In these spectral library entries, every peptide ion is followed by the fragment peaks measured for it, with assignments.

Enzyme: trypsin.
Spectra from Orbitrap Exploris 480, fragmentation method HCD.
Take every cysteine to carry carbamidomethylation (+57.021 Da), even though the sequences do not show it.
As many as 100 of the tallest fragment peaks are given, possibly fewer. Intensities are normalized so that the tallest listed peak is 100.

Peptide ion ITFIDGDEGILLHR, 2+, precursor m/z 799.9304
101.07/2.6, 110.07/2.9 <imm(H)>, 112.17/2.0, 120.08/62.4 <imm(F)>
124.95/4.1, 129.10/5.8, 136.08/3.9, 142.12/5.0
147.11/3.5, 155.12/1.6, 157.13/3.9, 173.13/4.0
175.12/16.7 <y1>, 183.15/2.6, 185.09/2.9, 185.13/6.6
185.16/1.8, 187.14/19.4 <a2>, 197.13/18.4 <b2-H2O>, 201.12/2.9 <internal ID-CO>
213.09/3.9, 215.14/20.8 <b2>, 219.12/5.2, 221.13/9.6 <internal TF-CO>
228.13/5.3, 229.12/1.6 <internal ID>, 233.16/24.1 <internal FI-CO>, 247.11/3.9
249.12/12.1 <internal TF>, 261.16/7.0 <internal FI>, 267.15/2.9, 284.20/2.1 <internal GIL>
286.14/1.6 <internal IDG>, 299.17/4.3, 312.18/17.8 <y2>, 314.13/2.0
317.19/1.9, 344.20/55.0 <b3-H2O>, 346.18/3.7, 362.21/14.0 <b3>
376.19/8.8 <internal FID>, 383.16/2.4, 401.17/2.1 <internal IDGD>, 412.26/2.3
421.25/2.5, 425.26/13.2 <y3>, 447.30/6.3 <a4>, 449.25/1.9
454.19/1.6, 475.29/2.6 <b4>, 477.23/4.2 <internal TFID>, 505.28/4.0 <y9 2+>
511.32/2.0, 538.35/18.1 <y4>, 548.24/2.2, 561.82/2.3
562.32/3.7 <a5>, 562.78/8.0 <y10 2+>, 590.32/3.1 <b5>, 610.32/1.8 <y11-H2O 2+>
619.33/10.9 <y11 2+>, 640.44/2.1, 651.43/3.4 <y5>, 683.86/2.4 <y12-H2O 2+>
692.86/17.5 <y12 2+>, 699.35/1.8, 700.31/1.7, 705.38/1.6
708.45/20.1 <y6>, 722.35/4.9, 734.38/1.9 <y13-H2O 2+>, 743.39/10.6 <y13 2+>
784.40/2.0, 790.93/3.2 <precursor-H2O 2+>, 819.48/1.9 <y7-H2O>, 823.29/1.6
837.49/21.8 <y7>, 855.53/2.7, 883.48/2.1, 897.49/2.3
912.51/1.8, 948.43/2.3 <b9>, 952.52/9.9 <y8>, 985.55/3.2
986.54/1.8, 1009.54/48.2 <y9>, 1025.58/2.1, 1053.59/2.3
1058.64/5.0, 1061.52/1.7 <b10>, 1106.56/4.4 <y10-H2O>, 1122.64/6.5
1123.64/7.3, 1124.57/100.0 <y10>, 1126.60/4.2, 1219.65/1.7 <y11-H2O>
1237.65/32.5 <y11>, 1284.69/1.7, 1384.72/17.7 <y12>, 1485.77/3.1 <y13>
Confidence: confident, 99%

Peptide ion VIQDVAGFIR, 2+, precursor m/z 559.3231
100.61/4.5, 100.72/1.5, 101.07/20.9 <imm(Q)>, 102.05/1.5
110.07/3.0, 120.08/3.7 <imm(F)>, 127.09/2.3, 129.10/2.7
130.06/2.0, 131.12/2.2, 136.08/3.6, 143.12/1.5 <internal VA-CO>
147.11/1.5, 155.08/3.9, 157.13/1.0, 159.09/3.9
169.13/1.1, 170.06/1.7, 171.11/1.6 <internal VA>, 175.12/14.3 <y1>
185.09/1.9, 185.13/1.2, 185.16/84.1 <a2>, 187.11/1.8
187.14/1.4, 197.13/1.6, 199.18/6.6, 201.12/1.3
211.14/1.2, 213.09/3.8, 213.16/23.4 <b2>, 216.10/1.4 <internal QD-CO>
225.12/1.9, 226.08/3.5, 226.48/1.2, 227.07/2.1
227.17/1.7, 242.15/6.4 <internal IQ>, 244.09/10.4 <internal QD>, 268.17/1.8
270.18/1.3, 271.18/1.9 <y2-NH3>, 286.18/1.0, 288.20/4.4 <y2>
298.14/4.8, 298.17/1.1, 302.11/1.3, 303.18/2.2
315.17/1.3, 325.15/1.1, 326.13/6.4, 341.22/5.4 <b3>
343.16/5.7 <internal QDV>, 357.18/4.3 <internal IQD>, 373.15/1.4, 384.23/1.0
397.17/2.5, 414.20/1.4 <internal QDVA>, 428.25/1.0 <a4>, 435.27/3.3 <y3>
442.23/1.1, 444.24/34.8 <y8-H2O 2+>, 445.23/1.1, 453.25/3.0 <y8 2+>
454.19/2.2, 456.25/7.2 <b4>, 457.78/5.8, 485.27/1.1
492.29/28.3 <y4>, 509.79/1.8 <y9 2+>, 527.32/1.4, 540.76/1.0
563.33/49.2 <y5>, 591.31/2.1, 598.36/2.2, 644.37/2.3
645.38/3.2 <y6-NH3>, 662.40/31.5 <y6>, 685.44/1.0, 767.45/2.0
772.47/1.4, 777.43/60.6 <y7>, 815.48/3.2, 817.50/1.5
887.47/5.1 <y8-H2O>, 888.46/15.7 <y8-NH3>, 889.44/4.0, 889.54/1.2
890.53/4.7, 905.48/100.0 <y8>, 930.51/2.4, 1018.57/4.9 <y9>
Confidence: confident, 99%

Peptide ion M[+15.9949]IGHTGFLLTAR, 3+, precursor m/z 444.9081
102.05/2.0, 110.07/8.0 <imm(H)>, 113.06/2.1, 120.08/28.9 <imm(F)>
123.08/2.4, 129.10/7.9, 130.07/3.0, 130.09/2.4
136.08/5.9, 144.08/2.8, 147.11/6.1, 149.04/11.1
155.08/4.1, 157.13/1.9, 158.09/2.1 <y1-NH3>, 159.09/4.2
167.06/10.0, 169.09/2.0, 169.13/7.4, 170.06/2.0
173.09/4.7, 175.12/14.9 <y1>, 183.08/2.7, 183.15/2.2
185.13/1.9, 187.11/2.5, 195.09/5.4, 199.18/6.3
201.09/2.5, 201.12/2.0, 211.09/2.5, 215.14/3.6
216.11/2.2, 223.06/3.0, 223.09/5.5, 225.04/4.6
227.18/3.3, 229.13/2.9 <y2-NH3>, 230.65/2.4 <y4 2+>, 233.13/9.0 <a2>
237.11/1.9, 243.13/2.3, 246.16/6.3 <y2>, 246.63/1.9
253.13/2.5, 266.14/3.0, 271.11/2.1, 275.14/6.6
280.17/2.6, 288.20/2.8, 297.13/2.4, 298.18/2.9
303.13/3.2, 307.14/2.3 <b6 2+>, 330.18/2.2 <y3-NH3>, 334.68/13.0
341.02/24.0, 344.72/1.9, 347.20/36.0 <y3>, 347.23/4.1
348.68/7.1, 359.03/100.0, 360.16/2.4, 366.68/5.4
371.17/1.9, 373.21/2.5, 391.21/2.6, 405.22/2.1
417.57/2.0, 423.57/2.8 <precursor-CH4SO 3+>, 429.09/15.6, 442.28/3.1 <y4-H2O>
460.29/45.7 <y4>, 462.26/14.0, 498.34/4.8, 514.24/1.9
527.79/4.4 <y10-H2O 2+>, 532.25/3.4, 533.29/2.4, 536.80/2.2 <y10 2+>
545.32/2.8, 549.28/3.3 <b6-CH4SO>, 566.26/3.4, 573.37/20.8 <y5>
575.34/13.2, 577.27/2.8, 613.27/3.6 <b6>, 645.36/3.3
646.37/4.4, 668.31/2.5, 679.32/3.6, 688.42/5.7
696.35/5.6 <b7-CH4SO>, 720.44/5.2 <y6>, 732.35/3.6 <a7>, 742.33/2.4 <b7-H2O>
760.34/10.7 <b7>, 777.46/8.2 <y7>, 873.43/4.2 <b8>, 878.51/5.7 <y8>
Confidence: confident, 99%

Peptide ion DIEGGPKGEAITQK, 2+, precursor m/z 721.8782
101.07/29.5 <imm(Q)>, 102.05/9.0 <imm(E)>, 110.07/5.5, 119.08/7.4
129.10/49.6 <y1-H2O>, 130.09/24.5 <y1-NH3>, 136.08/7.5, 147.11/4.3
147.11/68.1 <y1>, 173.09/12.4 <internal EA-CO>, 175.12/12.0, 195.08/4.7
201.09/16.8 <internal EA>, 201.12/100.0 <a2>, 212.10/5.5 <internal GGP>, 213.12/4.4
226.16/20.2 <internal PK>, 229.12/41.9 <b2>, 230.11/26.7 <internal TQ>, 239.15/8.3
240.13/12.0, 257.16/27.1 <y2-H2O>, 258.14/45.2 <y2-NH3>, 275.17/32.9 <y2>
283.18/3.9 <internal GPK>, 323.17/4.3, 327.13/4.1, 328.15/5.5
340.20/5.3 <internal GGPK>, 358.16/8.0 <b3>, 359.12/5.8, 359.19/8.0 <y3-NH3>
375.13/4.4, 376.22/84.1 <y3>, 376.25/4.3, 385.17/6.9
451.89/4.1, 469.20/3.9, 472.20/5.5 <b5>, 477.73/8.6 <b10 2+>
486.28/10.0 <y9 2+>, 489.30/10.0 <y4>, 514.79/17.5 <y10 2+>, 526.26/4.4
534.27/4.2 <b11 2+>, 540.28/4.6, 543.30/70.0 <y11 2+>, 560.34/11.5 <y5>
575.79/5.7 <b12-H2O 2+>, 578.28/4.8, 584.80/10.7 <b12 2+>, 593.80/5.0
596.34/16.4 <internal PKGEAI>, 597.30/10.5, 598.82/13.3 <y12-H2O 2+>, 606.33/7.8
607.82/82.9 <y12 2+>, 653.36/10.5, 655.86/4.3 <y13-NH3 2+>, 658.35/4.1
664.36/33.4 <y13 2+>, 689.39/4.7 <y6>, 699.87/8.2, 704.37/12.1
710.38/20.8, 712.87/38.3 <precursor-H2O 2+>, 713.37/61.7 <precursor-NH3 2+>, 725.38/6.4
726.34/4.4, 727.39/6.7, 746.41/30.4 <y7>, 754.40/4.3
793.42/4.4, 811.43/10.7, 821.41/5.2, 825.44/4.5
826.45/5.8, 839.42/14.6, 854.43/7.0, 883.41/23.9 <b9>
922.46/6.1, 925.46/14.2, 939.49/6.6, 940.48/8.2
954.45/47.6 <b10>, 971.55/30.8 <y9>, 998.54/6.1, 1028.57/13.3 <y10>
1039.54/10.0 <a11>, 1049.53/7.4 <b11-H2O>, 1067.54/55.5 <b11>, 1085.60/37.4 <y11>
1124.57/5.6, 1150.58/27.7 <b12-H2O>, 1168.59/36.6 <b12>, 1196.63/5.8 <y12-H2O>
1214.63/22.0 <y12>, 1278.64/4.2 <b13-H2O>, 1296.64/20.9 <b13>, 1314.66/7.6
Confidence: confident, 99%

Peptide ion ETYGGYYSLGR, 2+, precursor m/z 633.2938
101.07/3.6, 102.05/6.6 <a1>, 105.07/6.2, 110.07/3.6
113.07/4.7, 120.08/7.0, 129.10/8.7, 136.08/100.0 <imm(Y)>
140.07/12.3, 147.11/4.1, 157.13/2.1, 158.08/5.9
169.13/3.2, 173.13/20.8 <internal SL-CO>, 175.12/16.0 <y1>, 180.10/10.1
181.06/2.3, 185.09/13.6, 187.07/2.2, 187.14/8.1
193.10/7.1 <internal YG-CO>, 195.08/3.7, 197.13/3.9, 199.18/6.5
201.12/23.4 <internal SL>, 203.10/15.5 <a2>, 213.09/18.1 <b2-H2O>, 215.11/2.1 <y2-NH3>
215.14/5.8, 216.10/18.7, 221.09/8.4 <internal YG>, 227.18/4.0
229.12/2.3, 231.10/13.3 <b2>, 232.14/11.9 <y2>, 233.13/2.1
233.16/3.9, 235.11/2.9, 237.12/8.2, 261.13/7.6
261.16/2.7, 275.21/2.3, 278.11/5.8 <internal YGG>, 314.21/8.9
315.17/3.5, 330.14/5.4, 345.22/6.4 <y3>, 348.16/2.6
358.14/5.5, 364.23/8.3, 373.22/6.9, 376.15/9.8 <b3-H2O>
413.18/5.9, 432.26/26.3 <y4>, 433.17/11.2 <b4-H2O>, 445.76/6.6
462.20/2.5, 472.18/3.1, 490.19/12.7 <b5-H2O>, 518.29/5.5
548.27/2.8, 552.28/4.5, 595.32/44.6 <y5>, 615.30/2.7
616.29/3.5, 624.81/3.3, 625.26/2.8, 648.31/3.0
649.31/3.4, 650.31/3.8, 657.40/4.3, 663.29/2.3
681.36/3.4, 731.88/4.7, 749.36/2.5, 750.36/3.7
751.37/4.6, 758.38/20.3 <y6>, 762.41/2.5, 776.38/2.5
787.45/2.4, 812.43/2.4, 815.40/38.4 <y7>, 831.46/4.6
836.39/4.7, 837.39/11.0, 838.40/18.4, 863.46/3.5
872.43/87.1 <y8>, 888.50/2.9, 890.39/2.7, 890.50/2.2
891.40/4.4, 950.49/19.3, 951.48/22.2, 1004.49/7.7
1035.49/44.1 <y9>, 1049.56/8.1, 1063.57/2.9, 1064.56/12.5
Confidence: confident, 99%

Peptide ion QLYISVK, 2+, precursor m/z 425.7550
101.06/2.1, 101.07/3.1 <a1>, 102.06/9.9, 109.06/1.8
110.07/14.9, 115.08/1.8, 117.07/1.7, 120.08/100.0
123.08/2.6, 129.10/11.1 <y1-H2O>, 130.07/7.8, 130.09/9.6 <y1-NH3>
132.08/5.8, 136.08/19.2 <imm(Y)>, 145.06/3.0, 147.11/18.9 <y1>
156.08/1.8, 159.09/5.1, 170.06/2.0, 175.09/20.3
175.12/12.3, 187.09/4.9, 196.14/3.4, 197.13/9.3
201.12/1.6, 205.06/1.9, 214.16/4.7 <a2>, 224.14/3.1 <b2-H2O>
226.12/1.5, 226.15/1.5, 233.16/45.1, 239.11/7.6
240.10/1.8, 242.15/1.7 <b2>, 246.18/3.8 <y2>, 249.16/5.3
252.11/2.7, 257.12/17.7, 260.20/5.6, 261.16/9.1
267.15/3.6, 268.65/5.5, 270.12/9.4, 277.16/1.9
280.11/1.7, 294.17/1.6, 295.14/2.1, 298.12/9.2
305.18/2.9 <y5 2+>, 306.16/11.6, 312.18/18.1, 315.15/2.8
323.15/2.4, 323.18/1.9, 333.21/15.5 <y3>, 334.16/3.2
336.13/1.7, 337.12/2.1, 343.19/2.6, 351.14/1.5
351.70/1.7, 352.20/1.9, 353.16/2.4, 370.24/1.9
371.17/6.4, 371.23/3.0, 387.20/2.0 <b3-H2O>, 388.19/1.8 <b3-NH3>
388.26/3.0, 407.17/3.4, 416.75/15.5 <precursor-H2O 2+>, 442.21/9.1
443.20/3.2, 446.30/7.8 <y4>, 450.73/2.6, 470.21/5.4
488.22/3.2, 498.30/8.9, 499.29/11.2, 516.31/10.5
534.27/5.6, 536.29/3.0, 554.24/3.4, 554.30/10.8
569.31/3.1, 571.26/8.9, 572.25/6.2, 573.34/1.5
577.37/1.9, 587.32/2.9 <b5-H2O>, 589.27/30.5, 590.33/2.6
609.36/11.2 <y5>, 617.28/3.0, 668.37/1.5, 702.39/17.1
718.33/3.9, 719.32/4.4, 722.45/1.5 <y6>, 736.34/14.7
Confidence: confident, 99%